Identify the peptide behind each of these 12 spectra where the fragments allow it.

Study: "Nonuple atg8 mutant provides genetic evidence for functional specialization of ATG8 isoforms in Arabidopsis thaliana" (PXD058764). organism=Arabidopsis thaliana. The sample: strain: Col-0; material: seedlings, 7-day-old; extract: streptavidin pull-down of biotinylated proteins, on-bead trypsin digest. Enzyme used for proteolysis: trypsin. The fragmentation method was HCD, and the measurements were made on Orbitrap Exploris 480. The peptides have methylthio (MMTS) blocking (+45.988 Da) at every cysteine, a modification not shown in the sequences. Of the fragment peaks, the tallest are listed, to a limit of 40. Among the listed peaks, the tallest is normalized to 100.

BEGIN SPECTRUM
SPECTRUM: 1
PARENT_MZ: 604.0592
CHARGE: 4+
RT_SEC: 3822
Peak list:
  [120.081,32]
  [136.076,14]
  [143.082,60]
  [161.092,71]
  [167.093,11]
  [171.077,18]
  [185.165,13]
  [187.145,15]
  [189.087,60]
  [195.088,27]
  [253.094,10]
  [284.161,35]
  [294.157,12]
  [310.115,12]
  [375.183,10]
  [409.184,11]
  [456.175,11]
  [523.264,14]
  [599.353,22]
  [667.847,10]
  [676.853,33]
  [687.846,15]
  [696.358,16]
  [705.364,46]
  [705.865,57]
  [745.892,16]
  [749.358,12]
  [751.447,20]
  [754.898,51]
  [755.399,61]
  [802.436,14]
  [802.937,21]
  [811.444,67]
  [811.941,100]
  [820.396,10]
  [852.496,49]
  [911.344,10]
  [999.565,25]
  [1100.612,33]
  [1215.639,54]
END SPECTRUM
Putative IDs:
  K(+27.99)LVTEADGYQPHLIAPEQGYR (0.40)
  none of these (0.60)
Observed mass: 2412.208 Da
Annotated peaks:
523.264  y4
749.358  y6
375.183  y6²⁺
820.396  y7
696.358  y12-NH3²⁺
136.076  immonium Y

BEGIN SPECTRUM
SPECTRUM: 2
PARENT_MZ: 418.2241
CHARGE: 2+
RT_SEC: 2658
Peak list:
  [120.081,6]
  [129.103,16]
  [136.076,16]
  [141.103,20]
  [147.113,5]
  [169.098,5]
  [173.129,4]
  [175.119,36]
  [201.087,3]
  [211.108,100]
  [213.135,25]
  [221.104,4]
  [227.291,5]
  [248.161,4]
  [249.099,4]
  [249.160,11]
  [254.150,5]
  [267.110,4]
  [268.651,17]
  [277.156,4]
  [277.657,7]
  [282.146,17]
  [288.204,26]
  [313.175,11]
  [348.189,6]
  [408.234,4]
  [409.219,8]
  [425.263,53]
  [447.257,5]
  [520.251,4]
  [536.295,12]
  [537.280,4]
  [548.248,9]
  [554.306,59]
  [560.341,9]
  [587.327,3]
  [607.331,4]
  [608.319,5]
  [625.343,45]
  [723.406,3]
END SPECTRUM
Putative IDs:
  D(-18.01)IAEHLR (0.90)
PTMs: dehydration on D1
Mass error: -1.4 ppm
Explained intensity: 74%
Observed mass: 834.434 Da
Residues whose order the peaks leave open: D1-I2
Annotated peaks:
175.119  y1
288.204  y2
425.263  y3
554.306  y4
277.657  y4²⁺
625.343  y5
313.175  y5²⁺
211.108  b2
282.146  b3
548.248  b5
408.234  y3-NH3
536.295  y4-H2O
537.280  y4-NH3
268.651  y4-H2O²⁺
607.331  y5-H2O
608.319  y5-NH3
254.150  a3
520.251  a5
409.219  parent-H2O²⁺
201.087  internal AE
249.099  internal EH-H2O
267.110  internal EH

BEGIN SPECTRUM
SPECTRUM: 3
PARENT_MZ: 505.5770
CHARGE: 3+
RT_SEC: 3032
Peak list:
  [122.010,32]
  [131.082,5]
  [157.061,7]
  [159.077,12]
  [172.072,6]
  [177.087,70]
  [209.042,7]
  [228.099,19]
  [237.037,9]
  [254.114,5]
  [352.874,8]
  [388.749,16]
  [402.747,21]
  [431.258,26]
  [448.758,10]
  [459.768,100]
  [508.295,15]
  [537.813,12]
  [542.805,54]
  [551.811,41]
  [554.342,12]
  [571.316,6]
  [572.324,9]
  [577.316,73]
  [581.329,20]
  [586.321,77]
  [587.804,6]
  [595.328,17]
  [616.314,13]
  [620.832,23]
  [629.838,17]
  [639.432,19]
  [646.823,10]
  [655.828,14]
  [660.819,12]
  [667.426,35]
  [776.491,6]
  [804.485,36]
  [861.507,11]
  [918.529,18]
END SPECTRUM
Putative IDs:
  RVLGQLHGGPSSCSA (0.99)
PTMs: only the fixed ones
Mass error: -2.5 ppm
Explained intensity: 66%
Observed mass: 1513.709 Da
Residues whose order the peaks leave open: R1-Q5, S14-A15
Annotated peaks:
177.087  y2
554.342  b5
667.426  b6
804.485  b7
402.747  b7²⁺
861.507  b8
431.258  b8²⁺
918.529  b9
459.768  b9²⁺
508.295  b10²⁺
551.811  b11²⁺
595.328  b12²⁺
159.077  y2-H2O
542.805  b11-H2O²⁺
586.321  b12-H2O²⁺
660.819  b13-H2O²⁺
639.432  a6
776.491  a7
209.042  internal SC-CO
237.037  internal SC

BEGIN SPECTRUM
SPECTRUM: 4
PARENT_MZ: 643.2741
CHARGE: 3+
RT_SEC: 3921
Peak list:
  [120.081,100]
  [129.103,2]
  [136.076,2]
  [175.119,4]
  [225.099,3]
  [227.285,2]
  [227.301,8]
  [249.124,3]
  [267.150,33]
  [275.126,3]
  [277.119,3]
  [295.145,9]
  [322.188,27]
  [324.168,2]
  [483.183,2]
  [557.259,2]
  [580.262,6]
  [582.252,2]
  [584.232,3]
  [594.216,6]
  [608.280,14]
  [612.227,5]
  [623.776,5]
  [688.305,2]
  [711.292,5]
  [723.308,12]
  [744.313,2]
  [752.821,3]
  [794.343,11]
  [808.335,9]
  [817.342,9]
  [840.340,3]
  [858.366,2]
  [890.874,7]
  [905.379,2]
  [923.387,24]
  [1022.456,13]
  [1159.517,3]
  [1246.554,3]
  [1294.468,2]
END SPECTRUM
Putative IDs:
  FFEEESHVEAN(+0.98)GNDFR (0.99)
PTMs: deamidation on N11
Mass error: -0.8 ppm
Explained intensity: 86%
Observed mass: 1926.800 Da
Residues whose order the peaks leave open: G12-D14
Annotated peaks:
175.119  y1
322.188  y2
608.280  y5
723.308  y6
794.343  y7
923.387  y8
1022.456  y9
1159.517  y10
580.262  y10²⁺
1246.554  y11
623.776  y11²⁺
688.305  y12²⁺
752.821  y13²⁺
817.342  y14²⁺
890.874  y15²⁺
295.145  b2
905.379  y8-H2O
744.313  y13-NH3²⁺
808.335  y14-H2O²⁺
267.150  a2
225.099  internal SH
249.124  internal FE-CO
277.119  internal FE
324.168  internal SHV
483.183  internal EESH
120.081  immonium F

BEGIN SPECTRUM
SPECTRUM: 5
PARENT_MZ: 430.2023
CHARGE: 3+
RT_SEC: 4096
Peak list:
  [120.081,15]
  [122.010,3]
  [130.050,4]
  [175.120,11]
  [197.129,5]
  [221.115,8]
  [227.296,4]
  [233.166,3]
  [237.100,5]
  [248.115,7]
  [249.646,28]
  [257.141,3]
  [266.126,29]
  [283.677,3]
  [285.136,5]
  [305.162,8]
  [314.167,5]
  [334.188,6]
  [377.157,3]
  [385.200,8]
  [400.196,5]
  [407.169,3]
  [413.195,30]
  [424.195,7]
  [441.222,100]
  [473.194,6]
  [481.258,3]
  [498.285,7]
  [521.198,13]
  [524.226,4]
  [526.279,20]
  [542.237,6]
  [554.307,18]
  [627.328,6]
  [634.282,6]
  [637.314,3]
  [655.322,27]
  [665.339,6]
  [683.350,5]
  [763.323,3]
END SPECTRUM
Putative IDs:
  GAHFIELCS(-18.01)QR (0.85)
  none of these (0.15)
PTMs: dehydration on S9
Mass error: -0.1 ppm
Explained intensity: 44%
Observed mass: 1287.585 Da
Residues whose order the peaks leave open: G1-H3, C8-Q10
Annotated peaks:
175.120  y1
521.198  y4
634.282  y5
763.323  y6
266.126  b3
413.195  b4
526.279  b5
655.322  b6
248.115  b3-H2O
637.314  b6-H2O
385.200  a4
498.285  a5
627.328  a6
424.195  parent-H2O³⁺
120.081  immonium F

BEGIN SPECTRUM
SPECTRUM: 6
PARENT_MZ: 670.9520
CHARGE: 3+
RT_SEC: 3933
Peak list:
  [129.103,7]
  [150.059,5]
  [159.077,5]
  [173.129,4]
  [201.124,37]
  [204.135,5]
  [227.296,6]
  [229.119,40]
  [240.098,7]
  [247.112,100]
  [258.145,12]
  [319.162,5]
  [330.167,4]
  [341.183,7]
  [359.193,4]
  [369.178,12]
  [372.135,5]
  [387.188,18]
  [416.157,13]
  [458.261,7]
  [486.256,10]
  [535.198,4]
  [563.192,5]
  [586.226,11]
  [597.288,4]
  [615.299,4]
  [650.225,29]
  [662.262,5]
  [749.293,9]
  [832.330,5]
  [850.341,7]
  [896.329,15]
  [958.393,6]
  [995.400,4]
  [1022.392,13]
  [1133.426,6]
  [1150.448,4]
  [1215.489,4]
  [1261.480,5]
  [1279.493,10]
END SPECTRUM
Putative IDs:
  VETGVEQGDTVSM(+15.99)HYDPM (0.95)
PTMs: oxidation on M13
Mass error: -0.2 ppm
Explained intensity: 69%
Observed mass: 2009.834 Da
Residues whose order the peaks leave open: V1-E2, Q7-T10, S12-M13, H14-D16
Annotated peaks:
150.059  y1
247.112  y2
662.262  y5
896.329  y7
995.400  y8
229.119  b2
330.167  b3
387.188  b4
486.256  b5
615.299  b6
832.330  y7-CH4SO
369.178  b4-H2O
597.288  b6-H2O
201.124  a2
359.193  a4
458.261  a5
159.077  internal TG
258.145  internal TGV
372.135  internal SM(+15.99)H
416.157  internal HYD
535.198  internal SM(+15.99)HY
563.192  internal M(+15.99)HYD

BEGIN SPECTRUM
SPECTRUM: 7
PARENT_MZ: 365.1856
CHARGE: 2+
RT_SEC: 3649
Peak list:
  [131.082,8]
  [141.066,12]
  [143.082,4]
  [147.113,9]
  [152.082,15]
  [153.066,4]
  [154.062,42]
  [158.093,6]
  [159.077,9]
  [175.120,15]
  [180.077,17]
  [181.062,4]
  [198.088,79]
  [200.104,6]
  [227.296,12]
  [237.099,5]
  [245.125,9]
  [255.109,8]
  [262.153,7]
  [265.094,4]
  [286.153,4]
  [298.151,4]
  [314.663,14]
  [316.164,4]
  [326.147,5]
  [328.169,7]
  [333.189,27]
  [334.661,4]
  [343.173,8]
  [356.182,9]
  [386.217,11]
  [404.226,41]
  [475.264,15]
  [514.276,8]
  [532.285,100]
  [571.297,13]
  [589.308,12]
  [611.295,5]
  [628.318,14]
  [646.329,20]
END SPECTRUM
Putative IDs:
  T(-18.01)NGAWAK (0.65)
  none of these (0.35)
Observed mass: 728.357 Da
Annotated peaks:
147.113  y1
404.226  y3
475.264  y4
532.285  y5
646.329  y6
198.088  b2
255.109  b3
326.147  b4
386.217  y3-H2O
180.077  b2-H2O
181.062  b2-NH3
237.099  b3-H2O
298.151  a4
356.182  parent-H2O²⁺

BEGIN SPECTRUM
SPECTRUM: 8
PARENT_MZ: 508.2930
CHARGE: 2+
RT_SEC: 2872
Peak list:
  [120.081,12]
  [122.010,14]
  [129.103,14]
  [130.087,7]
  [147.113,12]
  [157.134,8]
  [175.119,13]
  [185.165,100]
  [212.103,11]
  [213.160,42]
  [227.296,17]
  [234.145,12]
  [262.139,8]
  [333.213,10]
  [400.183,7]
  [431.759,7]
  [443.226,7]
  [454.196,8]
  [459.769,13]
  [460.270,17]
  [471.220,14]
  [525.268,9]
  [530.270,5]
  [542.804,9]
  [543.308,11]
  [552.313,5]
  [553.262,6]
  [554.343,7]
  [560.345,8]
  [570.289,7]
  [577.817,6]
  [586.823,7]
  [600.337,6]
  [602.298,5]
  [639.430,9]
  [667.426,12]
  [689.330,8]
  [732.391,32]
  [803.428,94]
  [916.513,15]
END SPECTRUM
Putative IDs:
  VLAGDNLVSK (0.99)
PTMs: none
Mass error: +0.5 ppm
Explained intensity: 60%
Observed mass: 1014.571 Da
Residues whose order the peaks leave open: G4-D5
Annotated peaks:
147.113  y1
234.145  y2
333.213  y3
560.345  y5
732.391  y7
803.428  y8
916.513  y9
213.160  b2
570.289  b6
129.103  y1-H2O
130.087  y1-NH3
553.262  b6-NH3
185.165  a2
400.183  internal GDNL

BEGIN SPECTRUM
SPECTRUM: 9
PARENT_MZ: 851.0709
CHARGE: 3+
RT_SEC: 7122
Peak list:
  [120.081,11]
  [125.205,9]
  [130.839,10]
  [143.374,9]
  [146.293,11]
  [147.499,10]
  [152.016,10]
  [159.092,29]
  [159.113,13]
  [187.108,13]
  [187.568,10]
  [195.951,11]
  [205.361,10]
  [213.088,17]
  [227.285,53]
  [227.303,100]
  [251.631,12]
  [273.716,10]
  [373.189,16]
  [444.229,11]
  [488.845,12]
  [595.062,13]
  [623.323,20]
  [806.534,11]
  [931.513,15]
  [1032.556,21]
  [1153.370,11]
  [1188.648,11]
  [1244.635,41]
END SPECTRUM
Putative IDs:
  SVWAPQVFNCGAPDTGNMEVILR selected as M+1 (0.90)
PTMs: only the fixed ones
Explained intensity: 32%
Observed mass: 2550.191 Da (M+1 peak)
Residues whose order the peaks leave open: S1-V2, P5-A12, P13-D14, G16-R23
Annotated peaks:
931.513  y8
1032.556  y9
1244.635  y11
187.108  b2
373.189  b3
444.229  b4
159.113  a2
120.081  immonium F
159.092  immonium W

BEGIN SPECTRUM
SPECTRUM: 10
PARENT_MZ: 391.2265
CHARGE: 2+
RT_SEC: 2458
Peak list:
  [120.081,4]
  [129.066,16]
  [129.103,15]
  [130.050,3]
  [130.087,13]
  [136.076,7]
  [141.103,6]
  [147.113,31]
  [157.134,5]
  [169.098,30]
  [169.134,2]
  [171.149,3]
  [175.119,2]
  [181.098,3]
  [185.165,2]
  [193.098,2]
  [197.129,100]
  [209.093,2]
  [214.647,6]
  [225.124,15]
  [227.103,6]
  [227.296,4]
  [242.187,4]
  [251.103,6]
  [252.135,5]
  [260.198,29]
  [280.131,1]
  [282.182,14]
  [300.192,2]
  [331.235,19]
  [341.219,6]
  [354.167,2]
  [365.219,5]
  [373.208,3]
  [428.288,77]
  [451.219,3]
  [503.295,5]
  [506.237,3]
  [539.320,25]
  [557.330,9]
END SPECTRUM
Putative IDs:
  E(-18.01)IEPALK (0.80)
  EIE(-18.01)PALK (0.10)
Same sequence; the site is what is uncertain.
Observed mass: 780.438 Da
Annotated peaks under the best match:
147.113  y1
260.198  y2
331.235  y3
428.288  y4
214.647  y4²⁺
557.330  y5
225.124  b2
354.167  b3
451.219  b4
129.103  y1-H2O
130.087  y1-NH3
242.187  y2-H2O
539.320  y5-H2O
197.129  a2
141.103  internal PA-CO
169.098  internal PA
209.093  internal EP-H2O
227.103  internal EP
282.182  internal PAL

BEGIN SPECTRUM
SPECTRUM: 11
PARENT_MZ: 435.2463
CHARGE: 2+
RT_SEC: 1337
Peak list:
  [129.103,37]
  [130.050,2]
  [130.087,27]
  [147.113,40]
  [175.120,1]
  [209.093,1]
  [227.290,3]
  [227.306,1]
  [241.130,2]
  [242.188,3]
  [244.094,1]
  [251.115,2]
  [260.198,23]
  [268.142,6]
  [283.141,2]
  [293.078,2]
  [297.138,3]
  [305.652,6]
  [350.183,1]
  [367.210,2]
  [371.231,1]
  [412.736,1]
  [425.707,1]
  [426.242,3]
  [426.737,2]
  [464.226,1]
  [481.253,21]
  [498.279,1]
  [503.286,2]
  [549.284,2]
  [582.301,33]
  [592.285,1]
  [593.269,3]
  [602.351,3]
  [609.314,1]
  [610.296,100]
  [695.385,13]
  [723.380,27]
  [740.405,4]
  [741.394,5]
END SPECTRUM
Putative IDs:
  (-18.01)-ERVNELK (0.70)
  none of these (0.30)
Observed mass: 868.478 Da
Annotated peaks:
147.113  y1
260.198  y2
503.286  y4
602.351  y5
268.142  b2
367.210  b3
481.253  b4
241.130  b4²⁺
610.296  b5
305.652  b5²⁺
723.380  b6
129.103  y1-H2O
130.087  y1-NH3
242.188  y2-H2O
371.231  y3-H2O
251.115  b2-NH3
350.183  b3-NH3
464.226  b4-NH3
592.285  b5-H2O
593.269  b5-NH3
297.138  b5-NH3²⁺
582.301  a5
695.385  a6
426.242  parent-H2O²⁺
426.737  parent-NH3²⁺
244.094  internal NE

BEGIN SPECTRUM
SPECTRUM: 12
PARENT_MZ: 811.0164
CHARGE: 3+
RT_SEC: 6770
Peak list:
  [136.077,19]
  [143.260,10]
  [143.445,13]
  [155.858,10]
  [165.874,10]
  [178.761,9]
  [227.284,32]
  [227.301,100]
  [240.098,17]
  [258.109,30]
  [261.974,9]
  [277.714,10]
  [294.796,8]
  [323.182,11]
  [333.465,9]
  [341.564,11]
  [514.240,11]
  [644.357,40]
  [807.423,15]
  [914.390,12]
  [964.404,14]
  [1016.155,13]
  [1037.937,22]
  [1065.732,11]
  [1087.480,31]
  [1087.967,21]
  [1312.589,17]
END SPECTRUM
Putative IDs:
  EQVFTYVDDPCSATYPLMQR plus a sodium ion in place of a proton (+21.982 Da), site not determined (0.40)
  none of these (0.60)
Observed mass: 2430.027 Da
Annotated peaks:
644.357  y5
807.423  y6
1312.589  y11
964.404  y16²⁺
1037.937  y17²⁺
1087.480  y18²⁺
258.109  b2
240.098  b2-H2O
136.077  immonium Y